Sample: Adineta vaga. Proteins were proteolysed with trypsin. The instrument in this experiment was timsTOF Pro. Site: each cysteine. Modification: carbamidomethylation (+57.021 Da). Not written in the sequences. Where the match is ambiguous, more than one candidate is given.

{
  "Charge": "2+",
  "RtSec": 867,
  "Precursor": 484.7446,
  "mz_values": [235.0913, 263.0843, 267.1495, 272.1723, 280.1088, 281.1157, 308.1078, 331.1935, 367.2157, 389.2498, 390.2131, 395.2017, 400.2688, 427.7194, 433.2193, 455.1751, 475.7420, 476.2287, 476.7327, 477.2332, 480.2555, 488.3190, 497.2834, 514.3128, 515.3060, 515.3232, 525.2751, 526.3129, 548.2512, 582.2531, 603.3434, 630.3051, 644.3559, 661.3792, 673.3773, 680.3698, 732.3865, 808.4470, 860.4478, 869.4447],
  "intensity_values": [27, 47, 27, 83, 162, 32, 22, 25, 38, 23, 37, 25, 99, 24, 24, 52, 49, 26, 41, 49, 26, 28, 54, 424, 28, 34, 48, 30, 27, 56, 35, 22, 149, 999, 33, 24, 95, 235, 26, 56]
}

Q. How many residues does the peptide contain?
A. Its length is 7 residues.

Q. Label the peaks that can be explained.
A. 272.1723: y2; 400.2688: y3; 514.3128: y4; 661.3792: y5; 331.1935: y5++; 808.4470: y6; 308.1078: b2; 455.1751: b3; 497.2834: y4-NH3; 644.3559: y5-NH3; 280.1088: a2; 475.7420: parent-H2O++; 476.2287: parent-NH3++; 390.2131: int(FNK)

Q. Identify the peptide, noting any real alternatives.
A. CFFNKPR
Estimated probability: 0.99
Runners-up: n/a

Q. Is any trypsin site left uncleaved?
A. Missed sites: 0.

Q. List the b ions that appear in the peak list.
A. b2 and b3.